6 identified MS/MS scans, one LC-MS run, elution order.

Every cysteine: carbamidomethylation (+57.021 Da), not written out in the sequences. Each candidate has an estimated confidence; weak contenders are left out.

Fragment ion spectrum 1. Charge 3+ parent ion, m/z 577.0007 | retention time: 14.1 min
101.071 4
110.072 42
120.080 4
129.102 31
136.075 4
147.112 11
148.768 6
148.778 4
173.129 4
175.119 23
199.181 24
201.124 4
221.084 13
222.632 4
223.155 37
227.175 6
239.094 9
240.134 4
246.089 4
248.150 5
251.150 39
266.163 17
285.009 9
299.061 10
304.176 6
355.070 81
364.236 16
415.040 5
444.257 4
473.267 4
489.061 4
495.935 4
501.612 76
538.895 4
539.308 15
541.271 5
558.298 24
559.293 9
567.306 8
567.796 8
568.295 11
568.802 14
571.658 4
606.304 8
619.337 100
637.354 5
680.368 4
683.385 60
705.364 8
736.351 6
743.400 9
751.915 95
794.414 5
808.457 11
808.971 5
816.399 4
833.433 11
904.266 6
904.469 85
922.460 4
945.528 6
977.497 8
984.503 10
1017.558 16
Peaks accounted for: {"175.119": "y1 +R", "444.257": "y4 +PTA", "222.632": "y4^2", "558.298": "y5 +N", "619.337": "y11^2", "683.385": "y12^2 +K", "751.915": "y13^2 +H", "501.612": "y13^3", "808.457": "y14^2 +I", "539.308": "y14^3", "227.175": "b2 +II", "364.236": "b3 +H", "541.271": "y5-NH3", "743.400": "y13-NH3^2", "199.181": "a2", "110.072": "H immonium"}
Possible sequences:
1) IIHKPRPTLDNPTAR 99%
Mods: none
Molecular formula: C76H129N25O21
Precursor mass error: +0.5 ppm
Matched intensity: 47%
Bond coverage: 7 of 14
Protein's organism: Vibrio cholerae
Another precursor seems to contribute: HIAQVGTLCR, 2+, precursor 577.81. Ions: b2 251.150, y5 606.304, y7 833.433, y8 904.469, y9 1017.558

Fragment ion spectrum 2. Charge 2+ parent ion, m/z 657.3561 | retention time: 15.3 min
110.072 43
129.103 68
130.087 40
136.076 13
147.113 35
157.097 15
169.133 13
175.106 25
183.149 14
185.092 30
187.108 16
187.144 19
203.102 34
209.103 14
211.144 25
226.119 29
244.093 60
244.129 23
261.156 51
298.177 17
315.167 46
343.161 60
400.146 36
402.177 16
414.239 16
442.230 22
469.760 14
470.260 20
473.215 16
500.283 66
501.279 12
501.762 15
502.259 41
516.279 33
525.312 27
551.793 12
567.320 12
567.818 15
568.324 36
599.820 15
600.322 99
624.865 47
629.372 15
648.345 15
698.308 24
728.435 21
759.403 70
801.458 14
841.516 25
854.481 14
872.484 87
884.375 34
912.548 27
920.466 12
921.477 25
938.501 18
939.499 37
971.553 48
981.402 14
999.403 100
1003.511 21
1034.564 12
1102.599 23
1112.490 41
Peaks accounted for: {"147.113": "y1 +K", "500.283": "y5", "759.403": "y8 +TGT", "872.484": "y9 +I", "971.553": "y10 +V", "244.093": "b3 +GAD", "343.161": "b4 +V", "442.230": "b5 +V", "129.103": "y1-H2O", "130.087": "y1-NH3", "854.481": "y9-H2O", "315.167": "a4"}
Possible sequences:
1) GADVVITGTPQGAK 90%
Mods: none
Molecular formula: C56H96N16O20
Precursor mass error: -0.8 ppm
Matched intensity: 32%
Bond coverage: 6 of 13
Protein's organism: Vibrio cholerae

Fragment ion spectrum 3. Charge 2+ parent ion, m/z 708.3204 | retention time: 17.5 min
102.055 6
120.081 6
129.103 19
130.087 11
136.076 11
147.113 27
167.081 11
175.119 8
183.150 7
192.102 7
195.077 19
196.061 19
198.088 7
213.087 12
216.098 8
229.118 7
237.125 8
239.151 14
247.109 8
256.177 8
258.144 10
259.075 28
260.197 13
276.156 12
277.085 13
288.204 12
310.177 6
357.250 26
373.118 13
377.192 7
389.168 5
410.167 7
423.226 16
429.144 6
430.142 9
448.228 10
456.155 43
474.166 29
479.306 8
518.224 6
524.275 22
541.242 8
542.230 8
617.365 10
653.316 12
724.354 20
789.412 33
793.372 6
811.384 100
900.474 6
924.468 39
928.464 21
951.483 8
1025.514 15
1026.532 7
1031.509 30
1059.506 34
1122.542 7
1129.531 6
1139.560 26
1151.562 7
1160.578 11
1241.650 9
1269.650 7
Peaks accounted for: {"147.113": "y1 +K", "276.156": "y2 +E", "423.226": "y3 +F", "524.275": "y4 +T", "653.316": "y5 +E", "724.354": "y6 +A", "811.384": "y7 +S", "924.468": "y8 +I", "1025.514": "y9 +T", "1139.560": "y10 +N", "277.085": "b2 +EM[Oxidation]", "129.103": "y1-H2O", "130.087": "y1-NH3", "258.144": "y2-H2O", "793.372": "y7-H2O", "1122.542": "y10-NH3", "213.087": "b2-CH4SO", "259.075": "b2-H2O", "373.118": "b3-H2O", "474.166": "b4-H2O", "102.055": "a1", "198.088": "int(NT-H2O)", "216.098": "int(NT)", "389.168": "int(SAET)", "120.081": "F immonium"}
Possible sequences:
1) EM[Oxidation]NTISAETFEK 99%
Mods: oxidation on M2
Molecular formula: C59H94N14O24S
Precursor mass error: -1.7 ppm
Matched intensity: 49%
Bond coverage: 10 of 11
Protein's organism: Vibrio cholerae
Another precursor seems to contribute: VRPGFEGGQMPLK, 2+, precursor 708.38. Ions: b2 256.177, y2 260.197, y3 357.250, b9 928.464, b10 1059.506, y11 1160.578, b12 1269.650

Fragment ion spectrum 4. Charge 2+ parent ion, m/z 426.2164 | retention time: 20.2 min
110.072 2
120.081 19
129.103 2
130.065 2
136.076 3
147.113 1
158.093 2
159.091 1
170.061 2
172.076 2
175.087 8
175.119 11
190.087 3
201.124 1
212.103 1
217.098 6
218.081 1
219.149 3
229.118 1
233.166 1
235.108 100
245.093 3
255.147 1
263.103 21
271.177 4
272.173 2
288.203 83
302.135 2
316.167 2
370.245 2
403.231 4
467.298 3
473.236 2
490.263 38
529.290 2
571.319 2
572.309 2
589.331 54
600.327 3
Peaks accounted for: {"175.119": "y1 +R", "288.203": "y2 +L", "403.231": "y3 +D", "490.263": "y4 +S", "589.331": "y5 +V", "263.103": "b2 +DF", "158.093": "y1-NH3", "271.177": "y2-NH3", "473.236": "y4-NH3", "571.319": "y5-H2O", "572.309": "y5-NH3", "245.093": "b2-H2O", "235.108": "a2", "201.124": "int(DL-CO)", "229.118": "int(DL)", "302.135": "int(VSD)", "120.081": "F immonium"}
Possible sequences:
1) DFVSDLR 99%
Mods: none
Molecular formula: C37H58N10O13
Precursor mass error: -0.3 ppm
Matched intensity: 87%
Bond coverage: 5 of 6
Protein's organism: Vibrio cholerae

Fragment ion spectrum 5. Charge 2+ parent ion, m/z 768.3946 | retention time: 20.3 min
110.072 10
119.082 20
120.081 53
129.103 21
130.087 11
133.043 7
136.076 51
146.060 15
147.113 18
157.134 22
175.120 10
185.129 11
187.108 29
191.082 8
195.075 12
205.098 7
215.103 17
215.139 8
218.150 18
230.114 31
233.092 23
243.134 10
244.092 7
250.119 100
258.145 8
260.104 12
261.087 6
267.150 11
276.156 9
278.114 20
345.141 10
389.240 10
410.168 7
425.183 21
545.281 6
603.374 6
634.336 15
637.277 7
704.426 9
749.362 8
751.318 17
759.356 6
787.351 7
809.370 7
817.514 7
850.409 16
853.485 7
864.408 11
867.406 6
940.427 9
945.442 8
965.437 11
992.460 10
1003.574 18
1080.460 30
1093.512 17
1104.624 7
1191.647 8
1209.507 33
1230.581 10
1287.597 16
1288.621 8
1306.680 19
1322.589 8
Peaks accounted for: {"147.113": "y1 +K", "276.156": "y2 +E", "389.240": "y3 +I", "603.374": "y5 +TI", "704.426": "y6 +T", "817.514": "y7 +I", "1003.574": "y9 +GE", "1104.624": "y10 +T", "1191.647": "y11 +S", "1306.680": "y12 +D", "230.114": "b2 +TQ", "345.141": "b3 +D", "129.103": "y1-H2O", "130.087": "y1-NH3", "258.145": "y2-H2O"}
Possible sequences:
1) TQDSTGEITTIIEK 99%
Mods: none
Molecular formula: C64H110N16O27
Precursor mass error: +1.3 ppm
Matched intensity: 20%
Bond coverage: 10 of 13
Protein's organism: Vibrio cholerae

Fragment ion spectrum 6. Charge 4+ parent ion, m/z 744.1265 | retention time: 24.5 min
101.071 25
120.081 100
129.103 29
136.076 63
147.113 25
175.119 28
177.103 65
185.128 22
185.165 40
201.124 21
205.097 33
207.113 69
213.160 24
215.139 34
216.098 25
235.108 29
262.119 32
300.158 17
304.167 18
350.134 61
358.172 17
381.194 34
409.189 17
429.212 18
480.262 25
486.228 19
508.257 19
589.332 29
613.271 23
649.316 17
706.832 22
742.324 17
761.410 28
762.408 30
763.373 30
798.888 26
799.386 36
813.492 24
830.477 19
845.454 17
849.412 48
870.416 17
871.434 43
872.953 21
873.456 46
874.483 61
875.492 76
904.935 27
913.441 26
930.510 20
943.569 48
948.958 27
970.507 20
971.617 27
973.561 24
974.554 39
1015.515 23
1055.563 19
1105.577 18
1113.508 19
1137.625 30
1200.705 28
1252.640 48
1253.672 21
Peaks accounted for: {"175.119": "y1 +R", "613.271": "y4 +YM[Oxidation]Q", "742.324": "y5 +E", "870.416": "y6 +K", "1113.508": "y8 +NE", "649.316": "y10^2 +AL", "706.832": "y11^2 +D", "763.373": "y12^2 +I", "798.888": "y13^2 +A", "849.412": "y14^2 +T", "913.441": "y15^2 +Q", "948.958": "y16^2 +A", "205.097": "b2 +GF", "262.119": "b3 +G", "409.189": "b4 +F", "508.257": "b5 +V", "904.935": "y15-NH3^2", "177.103": "a2", "381.194": "a4", "480.262": "a5", "300.158": "int(AID)", "304.167": "int(GFV)", "358.172": "int(AASQ)", "429.212": "int(QAQT)", "101.071": "Q immonium", "120.081": "F immonium", "136.076": "Y immonium", "799.386": "y13^2 iso1"}
Possible sequences:
1) GFGFVVIAASQAQTAIDALNEKEYM[Oxidation]QR 99%
Mods: oxidation on M25
Molecular formula: C131H205N35O42S
Precursor mass error: +2.2 ppm
Matched intensity: 42%
Bond coverage: 16 of 26
Protein's organism: Vibrio cholerae

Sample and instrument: Origin (species): Vibrio cholerae O1 biovar El Tor str. N16961. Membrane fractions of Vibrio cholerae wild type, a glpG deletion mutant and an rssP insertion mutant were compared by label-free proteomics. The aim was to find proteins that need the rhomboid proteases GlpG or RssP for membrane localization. Cells lysed by French Press, membranes pelleted by ultracentrifugation, SDS-PAGE gel cut into 10 bands, in-gel trypsin digestion, nanoLC-MS/MS on Orbitrap Fusion Lumos, data-dependent acquisition. The sample: strain: N16961; material: membrane fraction; fraction: gel band 10. The protein sample was treated with trypsin for digestion. What were the spectra measured on? Orbitrap Fusion Lumos.